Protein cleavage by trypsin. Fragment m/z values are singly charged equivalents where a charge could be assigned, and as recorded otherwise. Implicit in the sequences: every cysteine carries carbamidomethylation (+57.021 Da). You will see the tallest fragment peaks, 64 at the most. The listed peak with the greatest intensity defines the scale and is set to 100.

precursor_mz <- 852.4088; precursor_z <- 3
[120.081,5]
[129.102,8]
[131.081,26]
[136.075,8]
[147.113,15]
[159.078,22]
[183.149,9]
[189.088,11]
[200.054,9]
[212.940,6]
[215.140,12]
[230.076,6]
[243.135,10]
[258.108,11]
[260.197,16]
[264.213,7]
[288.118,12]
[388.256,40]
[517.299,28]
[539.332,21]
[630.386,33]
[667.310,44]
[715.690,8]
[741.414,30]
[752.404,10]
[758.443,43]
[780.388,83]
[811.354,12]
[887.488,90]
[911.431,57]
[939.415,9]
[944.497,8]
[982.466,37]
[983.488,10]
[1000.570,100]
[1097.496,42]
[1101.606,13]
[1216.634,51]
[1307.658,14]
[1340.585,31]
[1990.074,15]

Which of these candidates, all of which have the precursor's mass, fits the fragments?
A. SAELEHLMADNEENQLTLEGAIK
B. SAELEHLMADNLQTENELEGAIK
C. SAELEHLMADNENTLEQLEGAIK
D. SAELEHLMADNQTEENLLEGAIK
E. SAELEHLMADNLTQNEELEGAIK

Choice C, SAELEHLMADNENTLEQLEGAIK. Compare the matched b and y ions: 13 for A, 12 for B, 17 for C, 13 for D and 12 for E.

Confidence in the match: 90%
Fragment ions:
m/z 129.102: y1-H2O+
m/z 131.081: a2+
m/z 147.113: y1+
m/z 159.078: b2+
m/z 215.140: internal TL
m/z 230.076: internal DN
m/z 243.135: internal EL
m/z 258.108: internal EQ
m/z 260.197: y2+
m/z 288.118: b3+
m/z 388.256: y4+
m/z 517.299: y5+
m/z 630.386: y6+
m/z 667.310: b6+
m/z 741.414: y7-NH3+
m/z 758.443: y7+
m/z 780.388: b7+
m/z 887.488: y8+
m/z 911.431: b8+
m/z 982.466: b9+
m/z 1000.570: y9+
m/z 1097.496: b10+
m/z 1101.606: y10+
m/z 1340.585: b12+